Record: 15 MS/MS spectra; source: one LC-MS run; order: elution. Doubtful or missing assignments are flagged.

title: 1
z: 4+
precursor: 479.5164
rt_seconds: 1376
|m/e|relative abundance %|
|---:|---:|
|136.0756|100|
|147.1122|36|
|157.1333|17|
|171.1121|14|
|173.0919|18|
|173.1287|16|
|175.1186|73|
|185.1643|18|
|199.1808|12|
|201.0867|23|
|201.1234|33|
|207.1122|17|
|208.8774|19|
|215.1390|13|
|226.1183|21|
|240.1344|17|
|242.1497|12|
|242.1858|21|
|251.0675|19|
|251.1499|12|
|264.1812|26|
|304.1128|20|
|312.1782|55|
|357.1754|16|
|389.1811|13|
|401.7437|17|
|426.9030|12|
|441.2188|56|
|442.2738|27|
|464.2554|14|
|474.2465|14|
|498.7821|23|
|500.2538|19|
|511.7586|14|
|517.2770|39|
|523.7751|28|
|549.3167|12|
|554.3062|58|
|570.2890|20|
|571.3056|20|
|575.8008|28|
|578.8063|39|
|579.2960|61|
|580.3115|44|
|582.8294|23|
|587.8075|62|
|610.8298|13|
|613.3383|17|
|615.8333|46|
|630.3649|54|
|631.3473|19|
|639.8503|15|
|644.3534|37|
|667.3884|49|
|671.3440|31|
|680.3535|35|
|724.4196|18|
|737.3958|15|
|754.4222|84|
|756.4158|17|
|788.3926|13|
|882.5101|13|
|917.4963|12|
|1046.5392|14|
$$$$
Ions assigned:
y1	175.12
y2	312.18
y3	441.22
y4	554.31
y5	667.39
y6	754.42
y7	882.51
y8^2+	498.78
y9^2+	580.31
y10^2+	615.83
y11^2+	680.35
b2	242.19
y6-NH3	737.40
y9-H2O^2+	571.31
y11-H2O^2+	671.34
int(EA-CO)	173.09
int(SL-CO)	173.13
int(EA)	201.09
int(SL)	201.12
imm Y	136.08
Interpretation: LKEAIEAYNKSLIEHR picked at isotope +1 (prob. 0.99)
Calculated mass: 1913.0371 Da
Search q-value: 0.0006

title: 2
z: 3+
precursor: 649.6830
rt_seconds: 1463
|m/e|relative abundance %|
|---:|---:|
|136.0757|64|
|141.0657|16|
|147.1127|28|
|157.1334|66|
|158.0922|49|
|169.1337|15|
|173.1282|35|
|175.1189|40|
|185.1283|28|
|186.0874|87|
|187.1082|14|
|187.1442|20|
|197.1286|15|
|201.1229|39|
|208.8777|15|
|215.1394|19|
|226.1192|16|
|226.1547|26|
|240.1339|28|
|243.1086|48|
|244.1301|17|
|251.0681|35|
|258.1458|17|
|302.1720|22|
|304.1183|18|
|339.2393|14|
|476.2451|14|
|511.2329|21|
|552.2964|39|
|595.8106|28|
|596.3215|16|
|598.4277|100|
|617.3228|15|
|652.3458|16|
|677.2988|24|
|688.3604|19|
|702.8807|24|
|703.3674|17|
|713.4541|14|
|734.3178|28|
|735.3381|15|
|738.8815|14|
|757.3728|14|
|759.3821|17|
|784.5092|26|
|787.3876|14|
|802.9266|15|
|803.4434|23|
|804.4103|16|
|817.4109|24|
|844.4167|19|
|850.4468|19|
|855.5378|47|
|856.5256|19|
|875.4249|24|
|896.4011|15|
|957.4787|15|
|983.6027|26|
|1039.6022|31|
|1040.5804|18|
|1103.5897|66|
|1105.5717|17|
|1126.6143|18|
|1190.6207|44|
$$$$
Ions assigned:
y1	147.11
y10	1103.59
y10^2+	552.30
y11	1190.62
y11^2+	595.81
y13^2+	702.88
y15^2+	802.93
b2	186.09
b3	243.11
y11-CH4SO	1126.61
a2	158.09
int(GVT-H2O)	240.13
int(GVT)	258.15
int(TVT)	302.17
Interpretation: NAGVTVTLSPAQM(+15.99)GNTLKK picked at isotope +1 (prob. 0.90)
Calculated mass: 1945.0303 Da
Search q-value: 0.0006

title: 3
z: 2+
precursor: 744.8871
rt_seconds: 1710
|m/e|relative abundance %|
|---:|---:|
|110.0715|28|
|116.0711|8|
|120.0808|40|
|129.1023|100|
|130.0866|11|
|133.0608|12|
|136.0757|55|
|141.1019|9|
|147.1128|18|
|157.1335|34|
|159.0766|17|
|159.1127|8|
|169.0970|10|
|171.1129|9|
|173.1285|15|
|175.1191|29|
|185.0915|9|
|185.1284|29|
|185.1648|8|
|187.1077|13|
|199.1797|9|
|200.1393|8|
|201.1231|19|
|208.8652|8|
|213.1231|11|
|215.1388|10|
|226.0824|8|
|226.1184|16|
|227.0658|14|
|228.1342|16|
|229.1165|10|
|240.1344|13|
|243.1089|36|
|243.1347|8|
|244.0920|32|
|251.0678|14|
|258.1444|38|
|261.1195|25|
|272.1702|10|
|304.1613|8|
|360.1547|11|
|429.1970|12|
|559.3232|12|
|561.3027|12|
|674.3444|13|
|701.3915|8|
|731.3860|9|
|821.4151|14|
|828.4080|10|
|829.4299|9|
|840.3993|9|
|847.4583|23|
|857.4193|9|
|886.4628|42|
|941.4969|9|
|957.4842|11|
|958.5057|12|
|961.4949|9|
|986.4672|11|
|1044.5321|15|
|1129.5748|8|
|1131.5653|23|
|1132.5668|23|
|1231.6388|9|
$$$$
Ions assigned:
y1	175.12
y5	561.30
y8	886.46
y10	1044.53
y11	1131.57
b2	159.08
b3	258.14
b3-H2O	240.13
y11 isotope	1132.57
Interpretation: SAVVSSAPLDSDLAR picked at isotope +1 (prob. 0.99)
Calculated mass: 1486.7627 Da
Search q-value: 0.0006

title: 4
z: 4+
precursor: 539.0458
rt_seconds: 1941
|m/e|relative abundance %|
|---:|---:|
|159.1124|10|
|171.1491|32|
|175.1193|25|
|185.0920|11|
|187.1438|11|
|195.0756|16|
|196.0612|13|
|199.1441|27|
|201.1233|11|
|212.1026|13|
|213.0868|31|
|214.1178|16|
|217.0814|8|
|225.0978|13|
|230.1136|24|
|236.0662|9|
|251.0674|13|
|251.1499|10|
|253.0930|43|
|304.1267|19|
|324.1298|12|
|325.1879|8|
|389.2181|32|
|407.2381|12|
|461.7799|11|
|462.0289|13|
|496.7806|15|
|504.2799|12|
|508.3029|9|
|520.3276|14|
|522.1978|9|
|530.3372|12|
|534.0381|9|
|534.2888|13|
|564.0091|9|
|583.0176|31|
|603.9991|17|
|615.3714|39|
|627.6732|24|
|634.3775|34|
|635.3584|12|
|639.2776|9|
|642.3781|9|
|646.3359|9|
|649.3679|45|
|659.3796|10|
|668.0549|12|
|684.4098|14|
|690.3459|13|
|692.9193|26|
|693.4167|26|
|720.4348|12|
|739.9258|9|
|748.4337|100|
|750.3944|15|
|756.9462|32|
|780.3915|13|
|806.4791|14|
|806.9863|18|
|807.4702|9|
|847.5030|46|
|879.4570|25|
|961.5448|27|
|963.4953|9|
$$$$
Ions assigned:
y1	175.12
y4	530.34
y5	659.38
y11^2+	692.92
y12^2+	756.95
y13^2+	806.48
b2	253.09
b3	324.13
b6	639.28
b12^2+	690.35
y11-NH3^2+	684.41
y12-NH3^2+	748.43
b5-H2O	522.20
a2	225.10
precursor-H2O^4+	534.04
precursor-NH3^4+	534.29
y11^2+ isotope	693.42
y13^2+ isotope	806.99
Interpretation: DHASEVQTLRLEIENLKR picked at isotope +2 (prob. 0.99)
Calculated mass: 2150.1444 Da
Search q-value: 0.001

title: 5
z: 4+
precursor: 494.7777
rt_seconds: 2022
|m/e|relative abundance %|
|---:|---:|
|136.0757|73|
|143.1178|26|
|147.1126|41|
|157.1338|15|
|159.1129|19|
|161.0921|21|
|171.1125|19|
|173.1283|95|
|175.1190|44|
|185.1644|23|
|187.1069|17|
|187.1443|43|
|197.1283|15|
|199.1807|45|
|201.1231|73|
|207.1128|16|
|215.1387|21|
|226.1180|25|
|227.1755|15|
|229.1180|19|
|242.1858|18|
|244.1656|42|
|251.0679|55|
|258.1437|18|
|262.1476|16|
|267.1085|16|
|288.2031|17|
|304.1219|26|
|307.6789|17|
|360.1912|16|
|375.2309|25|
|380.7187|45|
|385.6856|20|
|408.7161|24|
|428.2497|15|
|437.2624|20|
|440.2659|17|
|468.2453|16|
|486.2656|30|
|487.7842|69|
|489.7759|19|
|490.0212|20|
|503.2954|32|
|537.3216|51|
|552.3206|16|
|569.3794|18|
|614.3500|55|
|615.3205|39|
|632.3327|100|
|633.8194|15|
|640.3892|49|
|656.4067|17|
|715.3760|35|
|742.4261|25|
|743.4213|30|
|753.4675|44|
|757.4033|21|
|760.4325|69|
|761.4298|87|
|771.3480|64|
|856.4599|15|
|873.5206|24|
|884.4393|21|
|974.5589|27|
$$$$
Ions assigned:
y1	175.12
y2	262.15
y3	375.23
y4	503.30
y5	632.33
y6	760.43
y6^2+	380.72
y7	873.52
y7^2+	437.26
y8	974.56
y8^2+	487.78
y9^2+	537.32
y4-NH3	486.27
y5-NH3	615.32
y6-H2O	742.43
y7-H2O^2+	428.25
b7-NH3	771.35
b7-H2O^2+	385.69
b8-NH3	884.44
precursor-H2O^4+	489.78
precursor-NH3^4+	490.02
y6 isotope	761.43
Interpretation: QSSLKEDIVTLKEQLSR picked at isotope +2 (prob. 0.90); Q(+0.98)SSLKEDIVTLKEQLSR picked at isotope +1 (prob. 0.05)
The extra dalton could be deamidation or an isotope peak.
Calculated mass: 1973.0793 Da
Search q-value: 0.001

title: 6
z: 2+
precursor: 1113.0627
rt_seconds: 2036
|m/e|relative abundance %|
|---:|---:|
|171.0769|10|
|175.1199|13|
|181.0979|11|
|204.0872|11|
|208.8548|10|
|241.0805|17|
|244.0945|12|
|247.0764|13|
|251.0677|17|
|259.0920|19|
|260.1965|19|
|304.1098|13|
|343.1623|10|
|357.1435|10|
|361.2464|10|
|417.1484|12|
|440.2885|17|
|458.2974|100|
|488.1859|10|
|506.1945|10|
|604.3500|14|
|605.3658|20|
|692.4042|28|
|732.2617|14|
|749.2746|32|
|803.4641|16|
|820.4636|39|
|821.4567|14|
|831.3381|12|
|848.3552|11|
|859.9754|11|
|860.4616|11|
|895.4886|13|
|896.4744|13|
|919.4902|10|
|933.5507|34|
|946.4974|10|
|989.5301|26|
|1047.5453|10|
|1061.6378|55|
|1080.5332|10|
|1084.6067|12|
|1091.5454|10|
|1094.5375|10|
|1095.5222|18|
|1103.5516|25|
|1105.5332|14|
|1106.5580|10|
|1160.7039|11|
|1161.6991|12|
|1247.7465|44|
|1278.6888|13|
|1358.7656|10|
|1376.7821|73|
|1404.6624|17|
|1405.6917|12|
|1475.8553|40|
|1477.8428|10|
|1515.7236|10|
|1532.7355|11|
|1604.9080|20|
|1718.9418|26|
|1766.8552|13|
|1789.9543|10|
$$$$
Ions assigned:
y2	260.20
y3	361.25
y4	458.30
y5	605.37
y6	692.40
y7	820.46
y8	933.55
y9	1061.64
y10	1160.70
y11	1247.75
y12	1376.78
y13	1475.86
y14	1604.91
y15	1718.94
y15^2+	859.98
y16	1789.95
y16^2+	895.49
y18^2+	989.53
b2	247.08
b5	506.19
b7	749.27
b8	848.36
b13	1404.66
b14	1532.74
b16	1766.86
y4-H2O	440.29
y12-H2O	1358.77
b4-H2O	417.15
b5-H2O	488.19
b7-NH3	732.26
b8-NH3	831.34
b14-NH3	1515.72
precursor-H2O^2+	1103.55
int(NE)	244.09
int(NEV)	343.16
y10 isotope	1161.70
Interpretation: MDSTANEVESVKIQSFPTLK picked at isotope +1 (prob. 0.99)
Calculated mass: 2223.1093 Da
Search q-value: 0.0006

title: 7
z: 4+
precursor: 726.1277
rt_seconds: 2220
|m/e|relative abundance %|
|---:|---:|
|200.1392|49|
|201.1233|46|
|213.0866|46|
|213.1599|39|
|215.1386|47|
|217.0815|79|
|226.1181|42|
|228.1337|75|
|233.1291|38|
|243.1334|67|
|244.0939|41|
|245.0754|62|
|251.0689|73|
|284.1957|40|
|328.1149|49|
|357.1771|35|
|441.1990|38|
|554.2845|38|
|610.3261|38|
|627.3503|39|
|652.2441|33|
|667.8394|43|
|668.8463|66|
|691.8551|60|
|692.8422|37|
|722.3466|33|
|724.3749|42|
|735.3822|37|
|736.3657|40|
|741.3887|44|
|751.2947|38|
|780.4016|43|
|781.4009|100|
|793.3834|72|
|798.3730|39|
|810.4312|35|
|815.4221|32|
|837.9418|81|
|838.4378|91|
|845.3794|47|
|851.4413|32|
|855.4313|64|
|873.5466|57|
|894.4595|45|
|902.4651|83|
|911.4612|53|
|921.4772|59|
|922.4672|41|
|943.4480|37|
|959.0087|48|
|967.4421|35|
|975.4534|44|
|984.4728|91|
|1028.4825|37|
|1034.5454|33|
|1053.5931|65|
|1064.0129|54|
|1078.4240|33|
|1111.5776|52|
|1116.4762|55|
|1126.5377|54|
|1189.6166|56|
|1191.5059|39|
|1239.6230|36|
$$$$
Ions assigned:
y6	722.35
y7	793.38
y8	921.48
y11^2+	610.33
y12^2+	667.84
y13^2+	724.37
y14^2+	781.40
y15^2+	837.94
y16^2+	902.47
y17^2+	959.01
b6	627.35
b7	741.39
b8	855.43
b9	984.47
b2-NH3	226.12
b9-NH3	967.44
int(NLE)	357.18
y15^2+ isotope	838.44
Interpretation: KNLEAANNELEINLDNALKANGEFQK picked at isotope +1 (prob. 0.99)
Calculated mass: 2899.4676 Da
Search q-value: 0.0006

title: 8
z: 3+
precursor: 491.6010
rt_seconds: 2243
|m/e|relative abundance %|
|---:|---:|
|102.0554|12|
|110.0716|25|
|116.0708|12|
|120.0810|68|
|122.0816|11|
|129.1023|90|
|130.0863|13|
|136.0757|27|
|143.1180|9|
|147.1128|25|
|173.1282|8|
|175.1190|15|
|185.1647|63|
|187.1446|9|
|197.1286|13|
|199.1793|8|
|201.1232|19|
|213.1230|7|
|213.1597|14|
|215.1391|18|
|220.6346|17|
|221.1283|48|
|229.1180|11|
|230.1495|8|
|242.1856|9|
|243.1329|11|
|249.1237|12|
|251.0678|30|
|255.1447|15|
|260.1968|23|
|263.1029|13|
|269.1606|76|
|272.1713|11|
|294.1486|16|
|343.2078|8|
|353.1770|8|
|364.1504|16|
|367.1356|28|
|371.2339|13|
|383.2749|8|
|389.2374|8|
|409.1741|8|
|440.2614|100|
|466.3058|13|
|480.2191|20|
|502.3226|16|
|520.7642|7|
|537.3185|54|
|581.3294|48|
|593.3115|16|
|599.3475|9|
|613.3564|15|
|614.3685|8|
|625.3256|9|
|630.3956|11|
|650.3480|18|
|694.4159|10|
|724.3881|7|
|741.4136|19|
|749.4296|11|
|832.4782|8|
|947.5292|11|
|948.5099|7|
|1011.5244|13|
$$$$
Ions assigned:
y1	147.11
y2	294.15
y3	409.17
y5	650.35
y6	749.43
y8	1011.52
b2	213.16
y1-H2O	129.10
y1-NH3	130.09
y2-CH4SO	230.15
a2	185.16
imm F	120.08
Interpretation: VITFDFVIKDM(+15.99)K picked at isotope +1 (prob. 0.95)
Calculated mass: 1470.7792 Da
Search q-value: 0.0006

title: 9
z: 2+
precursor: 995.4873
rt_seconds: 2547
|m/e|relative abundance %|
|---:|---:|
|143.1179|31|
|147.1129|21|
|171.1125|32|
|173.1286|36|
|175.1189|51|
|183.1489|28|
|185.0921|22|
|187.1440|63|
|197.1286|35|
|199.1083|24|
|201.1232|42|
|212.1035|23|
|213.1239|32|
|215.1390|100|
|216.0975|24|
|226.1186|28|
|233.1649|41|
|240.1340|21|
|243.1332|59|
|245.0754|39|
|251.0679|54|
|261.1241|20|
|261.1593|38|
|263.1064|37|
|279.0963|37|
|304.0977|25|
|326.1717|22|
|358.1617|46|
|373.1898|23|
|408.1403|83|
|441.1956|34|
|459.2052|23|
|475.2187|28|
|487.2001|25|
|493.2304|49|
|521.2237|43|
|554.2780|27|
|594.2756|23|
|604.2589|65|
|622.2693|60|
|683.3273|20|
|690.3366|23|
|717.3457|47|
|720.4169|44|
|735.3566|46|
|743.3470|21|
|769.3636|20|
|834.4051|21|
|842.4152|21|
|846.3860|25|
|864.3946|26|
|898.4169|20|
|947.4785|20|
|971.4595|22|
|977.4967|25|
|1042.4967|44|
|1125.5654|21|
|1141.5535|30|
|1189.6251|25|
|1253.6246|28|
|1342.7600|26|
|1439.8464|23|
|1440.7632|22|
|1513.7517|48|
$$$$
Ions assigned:
y1	175.12
y6	769.36
y7	898.42
y10	1253.62
b2	215.14
b4	493.23
b5	622.27
b6	735.36
b7	864.39
b8	977.50
y7-CH4SO	834.41
y9-NH3^2+	554.28
y10-CH4SO	1189.63
b2-H2O	197.13
b4-H2O	475.22
b5-H2O	604.26
b6-H2O	717.35
b7-H2O	846.39
a2	187.14
a5	594.28
int(DEL)	358.16
int(YDE)	408.14
int(DELE)	487.20
int(LYDE)	521.22
Interpretation: TLYDELELIEGM(+15.99)KFDR picked at isotope +2 (prob. 0.99)
Calculated mass: 1986.9608 Da
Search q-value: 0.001

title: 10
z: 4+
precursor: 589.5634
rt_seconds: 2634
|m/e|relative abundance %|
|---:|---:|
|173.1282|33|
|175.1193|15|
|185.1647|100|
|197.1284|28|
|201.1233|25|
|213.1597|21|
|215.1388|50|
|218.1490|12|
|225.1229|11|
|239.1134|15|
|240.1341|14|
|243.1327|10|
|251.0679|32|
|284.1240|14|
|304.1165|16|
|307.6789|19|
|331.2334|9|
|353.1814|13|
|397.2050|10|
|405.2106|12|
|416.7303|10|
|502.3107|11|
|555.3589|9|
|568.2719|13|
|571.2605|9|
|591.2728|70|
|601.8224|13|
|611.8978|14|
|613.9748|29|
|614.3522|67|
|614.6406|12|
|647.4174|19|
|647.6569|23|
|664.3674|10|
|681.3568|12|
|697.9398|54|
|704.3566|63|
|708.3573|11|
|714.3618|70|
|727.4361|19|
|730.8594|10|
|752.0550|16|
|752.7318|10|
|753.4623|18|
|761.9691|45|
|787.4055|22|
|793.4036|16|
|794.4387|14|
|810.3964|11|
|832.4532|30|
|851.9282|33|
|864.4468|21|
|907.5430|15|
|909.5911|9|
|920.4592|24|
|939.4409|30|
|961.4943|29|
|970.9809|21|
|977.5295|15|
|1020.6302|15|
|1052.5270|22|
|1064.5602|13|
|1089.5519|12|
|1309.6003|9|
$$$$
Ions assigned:
y1	175.12
y3	405.21
y5	591.27
y6	704.36
y7	832.45
y7^2+	416.73
y8	961.49
y9	1089.55
y10^2+	601.82
y12^2+	730.86
y13^2+	787.41
y14^2+	851.93
y15^2+	920.46
y15^3+	613.97
y16^2+	970.98
y16^3+	647.66
y18^3+	714.36
y19^3+	752.06
b2	213.16
a2	185.16
int(IS-CO)	173.13
int(LT-H2O)	197.13
int(IS)	201.12
int(LT)	215.14
int(EL-H2O)	225.12
int(TH)	239.11
int(EL)	243.13
Interpretation: VISLTHELEELQEKLGETER picked at isotope +2 (prob. 0.99)
Calculated mass: 2352.2173 Da
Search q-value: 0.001

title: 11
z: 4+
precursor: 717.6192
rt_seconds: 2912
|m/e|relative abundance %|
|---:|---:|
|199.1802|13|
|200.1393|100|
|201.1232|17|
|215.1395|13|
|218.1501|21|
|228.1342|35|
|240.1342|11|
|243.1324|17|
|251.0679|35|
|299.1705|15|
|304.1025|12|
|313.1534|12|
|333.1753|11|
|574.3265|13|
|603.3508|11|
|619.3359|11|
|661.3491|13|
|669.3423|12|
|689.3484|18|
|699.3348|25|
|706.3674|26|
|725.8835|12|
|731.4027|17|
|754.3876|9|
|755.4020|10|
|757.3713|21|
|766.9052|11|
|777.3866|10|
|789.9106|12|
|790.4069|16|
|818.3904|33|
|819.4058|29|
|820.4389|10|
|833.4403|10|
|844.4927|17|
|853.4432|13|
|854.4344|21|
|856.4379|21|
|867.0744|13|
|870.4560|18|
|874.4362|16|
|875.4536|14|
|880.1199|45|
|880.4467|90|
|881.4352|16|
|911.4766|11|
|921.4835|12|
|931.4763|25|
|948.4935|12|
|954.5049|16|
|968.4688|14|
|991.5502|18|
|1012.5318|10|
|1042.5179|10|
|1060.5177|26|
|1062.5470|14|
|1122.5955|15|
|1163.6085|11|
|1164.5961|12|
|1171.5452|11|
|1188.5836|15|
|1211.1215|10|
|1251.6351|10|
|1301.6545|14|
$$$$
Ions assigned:
y2	218.15
y3	333.18
y5	574.33
y6	689.35
y7	818.39
y8	931.48
y9	1060.52
y10	1188.58
y11	1301.65
y13^2+	777.39
y16^2+	948.49
y17^2+	1012.53
y22^3+	856.44
y23^3+	880.12
b2	228.13
b3	299.17
y2-NH3	201.12
y9-H2O	1042.52
y10-NH3	1171.55
y15-H2O^2+	875.45
a2	200.14
int(LT)	215.14
int(EI)	243.13
y23^3+ isotope	880.45
Interpretation: NLAAEDEVKKLTHDLQEIEDQLDAK picked at isotope +2 (prob. 0.99)
Calculated mass: 2864.4403 Da
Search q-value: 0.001

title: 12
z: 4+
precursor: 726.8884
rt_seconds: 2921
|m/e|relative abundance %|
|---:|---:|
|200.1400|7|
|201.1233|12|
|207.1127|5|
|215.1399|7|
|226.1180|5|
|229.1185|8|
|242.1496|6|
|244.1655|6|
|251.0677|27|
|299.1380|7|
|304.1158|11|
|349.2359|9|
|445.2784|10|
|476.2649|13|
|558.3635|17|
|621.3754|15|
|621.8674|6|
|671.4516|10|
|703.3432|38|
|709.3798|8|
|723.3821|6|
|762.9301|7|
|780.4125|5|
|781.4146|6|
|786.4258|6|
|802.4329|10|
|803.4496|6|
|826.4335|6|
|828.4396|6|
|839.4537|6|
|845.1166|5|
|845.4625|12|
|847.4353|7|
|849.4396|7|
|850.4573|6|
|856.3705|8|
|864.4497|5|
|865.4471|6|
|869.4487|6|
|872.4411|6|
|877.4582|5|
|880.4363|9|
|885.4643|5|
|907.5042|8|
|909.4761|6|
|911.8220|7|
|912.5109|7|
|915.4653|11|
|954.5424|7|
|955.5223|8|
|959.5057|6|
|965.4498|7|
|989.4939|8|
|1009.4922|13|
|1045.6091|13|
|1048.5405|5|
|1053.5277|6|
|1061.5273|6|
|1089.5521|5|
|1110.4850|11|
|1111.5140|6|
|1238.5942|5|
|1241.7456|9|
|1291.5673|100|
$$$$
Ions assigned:
y4	445.28
y5	558.36
y6	671.45
y19^2+	1089.55
b3	242.15
b9	954.54
b16^2+	915.47
b7-NH3	709.38
Interpretation: AGLKLQDIDVFEYHEAFAGQILANLK picked at isotope +1 (prob. 0.80); AGLKLQ(+0.98)DIDVFEYHEAFAGQILANLK (prob. 0.10)
The extra dalton could be deamidation or an isotope peak.

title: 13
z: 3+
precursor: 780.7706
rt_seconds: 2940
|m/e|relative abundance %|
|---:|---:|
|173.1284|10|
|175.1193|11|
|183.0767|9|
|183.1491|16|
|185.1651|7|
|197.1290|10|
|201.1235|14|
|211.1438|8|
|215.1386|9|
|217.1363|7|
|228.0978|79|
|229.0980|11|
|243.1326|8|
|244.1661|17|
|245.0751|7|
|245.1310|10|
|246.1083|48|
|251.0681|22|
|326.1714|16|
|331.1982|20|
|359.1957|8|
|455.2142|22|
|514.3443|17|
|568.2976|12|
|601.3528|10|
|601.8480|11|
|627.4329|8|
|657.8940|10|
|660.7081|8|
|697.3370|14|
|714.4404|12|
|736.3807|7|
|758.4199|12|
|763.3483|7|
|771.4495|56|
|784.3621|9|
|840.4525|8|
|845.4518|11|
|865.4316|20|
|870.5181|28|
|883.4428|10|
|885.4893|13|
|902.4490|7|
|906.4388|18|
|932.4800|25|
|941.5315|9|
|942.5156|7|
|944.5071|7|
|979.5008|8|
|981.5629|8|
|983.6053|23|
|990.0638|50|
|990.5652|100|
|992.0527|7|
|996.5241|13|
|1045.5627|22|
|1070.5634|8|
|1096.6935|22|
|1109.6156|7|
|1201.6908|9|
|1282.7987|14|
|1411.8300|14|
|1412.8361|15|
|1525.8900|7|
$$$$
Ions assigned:
y2	244.17
y8	771.45
y9	870.52
y10	983.61
y11	1096.69
y13	1282.80
y14	1411.83
y18^2+	941.53
y19^2+	990.06
b3	246.11
b4	359.20
y19-NH3^2+	981.56
b3-H2O	228.10
a4	331.20
int(PLD)	326.17
int(PLDE)	455.21
int(PLDEI)	568.30
y19^2+ isotope	990.57
y14 isotope	1412.84
Interpretation: SSAIPLDEIESVILVGGGTRVPK picked at isotope +3 (prob. 0.90)
Calculated mass: 2336.2951 Da
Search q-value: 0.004

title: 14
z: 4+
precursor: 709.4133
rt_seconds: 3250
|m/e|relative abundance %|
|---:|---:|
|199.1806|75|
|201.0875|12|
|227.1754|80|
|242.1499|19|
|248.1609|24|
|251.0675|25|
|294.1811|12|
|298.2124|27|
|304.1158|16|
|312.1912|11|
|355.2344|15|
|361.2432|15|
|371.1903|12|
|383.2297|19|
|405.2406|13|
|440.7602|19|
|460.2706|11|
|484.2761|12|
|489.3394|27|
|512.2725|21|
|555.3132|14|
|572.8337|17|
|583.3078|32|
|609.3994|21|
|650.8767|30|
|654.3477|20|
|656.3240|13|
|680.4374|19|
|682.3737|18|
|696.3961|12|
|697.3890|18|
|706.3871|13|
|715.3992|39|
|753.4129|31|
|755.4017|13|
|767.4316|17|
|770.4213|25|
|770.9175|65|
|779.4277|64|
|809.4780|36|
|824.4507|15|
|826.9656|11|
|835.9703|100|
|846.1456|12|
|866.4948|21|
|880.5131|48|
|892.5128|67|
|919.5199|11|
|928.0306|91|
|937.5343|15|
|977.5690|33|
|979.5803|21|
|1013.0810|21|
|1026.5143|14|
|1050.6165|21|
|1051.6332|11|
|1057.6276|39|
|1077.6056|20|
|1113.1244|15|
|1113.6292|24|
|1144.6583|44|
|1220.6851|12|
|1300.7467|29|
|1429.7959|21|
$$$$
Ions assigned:
y2	248.16
y3	361.24
y4	489.34
y9	1057.63
y10	1144.66
y10^2+	572.83
y12	1300.75
y12^2+	650.88
y13	1429.80
y13^2+	715.40
y14^2+	779.43
y15^2+	835.97
y16^2+	892.51
y17^2+	928.03
y18^2+	977.57
y19^2+	1013.08
y20^2+	1077.61
y21^2+	1113.12
y24^3+	846.15
b2	227.18
b3	298.21
b6	609.40
b7	680.44
b8	809.48
b9	880.51
b10	979.58
b11	1050.62
y13-H2O^2+	706.39
y14-H2O^2+	770.42
y14-NH3^2+	770.92
y15-H2O^2+	826.97
y17-NH3^2+	919.52
a2	199.18
int(AE)	201.09
int(LQ)	242.15
int(PTL-H2O)	294.18
int(PTL)	312.19
int(LLQ)	355.23
int(LQE)	371.19
int(LAPT)	383.23
int(LLQE)	484.28
int(PTLAE)	512.27
int(PTLAEA)	583.31
int(PKDLDK)	697.39
y21^2+ isotope	1113.63
Interpretation: ILAPTLAEAVALLQEGVSPKDLDKLTK picked at isotope +1 (prob. 0.99)
Calculated mass: 2832.6212 Da
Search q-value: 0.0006

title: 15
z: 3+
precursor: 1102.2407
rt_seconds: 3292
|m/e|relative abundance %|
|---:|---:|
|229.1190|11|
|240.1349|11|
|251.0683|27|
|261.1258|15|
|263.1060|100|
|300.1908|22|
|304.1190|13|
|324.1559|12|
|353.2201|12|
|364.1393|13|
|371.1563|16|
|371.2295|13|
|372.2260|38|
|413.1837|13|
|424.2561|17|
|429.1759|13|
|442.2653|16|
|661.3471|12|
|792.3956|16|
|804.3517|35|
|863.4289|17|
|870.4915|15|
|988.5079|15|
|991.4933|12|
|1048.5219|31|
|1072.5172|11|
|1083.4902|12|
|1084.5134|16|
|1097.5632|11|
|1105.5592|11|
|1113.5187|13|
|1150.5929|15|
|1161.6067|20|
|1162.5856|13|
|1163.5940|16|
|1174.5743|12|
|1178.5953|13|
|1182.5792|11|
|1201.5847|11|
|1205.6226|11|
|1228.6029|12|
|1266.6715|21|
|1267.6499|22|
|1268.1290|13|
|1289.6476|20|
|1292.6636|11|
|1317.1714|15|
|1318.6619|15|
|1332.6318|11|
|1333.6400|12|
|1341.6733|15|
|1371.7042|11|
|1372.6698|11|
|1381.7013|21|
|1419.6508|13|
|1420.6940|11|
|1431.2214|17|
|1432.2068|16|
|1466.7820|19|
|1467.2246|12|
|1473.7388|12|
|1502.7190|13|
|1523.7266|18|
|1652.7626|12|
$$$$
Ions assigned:
y4	372.23
y7	661.35
y8	792.40
y9	863.43
y10	991.49
y11	1048.52
y12	1161.61
y13	1289.65
y15	1523.73
y16	1652.76
y24^2+	1266.67
y25^2+	1317.17
y26^2+	1381.70
y27^2+	1431.22
b3	300.19
b4	371.23
b5	442.27
y26-H2O^2+	1372.67
b4-H2O	353.22
b5-H2O	424.26
Interpretation: SVLAAVETPIEEGLKIEAYQLGQAMSTTPGAK picked at isotope +2 (prob. 0.99)
Calculated mass: 3301.7116 Da
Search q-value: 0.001

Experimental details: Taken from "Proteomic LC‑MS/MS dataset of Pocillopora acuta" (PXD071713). Source species: Pocillopora acuta. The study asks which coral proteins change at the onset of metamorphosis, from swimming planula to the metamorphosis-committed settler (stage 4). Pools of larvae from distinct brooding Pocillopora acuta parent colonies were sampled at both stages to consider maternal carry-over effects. Sample details: material: whole larvae (pool of 10); time: planula larva. Digestion of the proteins employed trypsin. Instrument and fragmentation method: Q Exactive HF, HCD.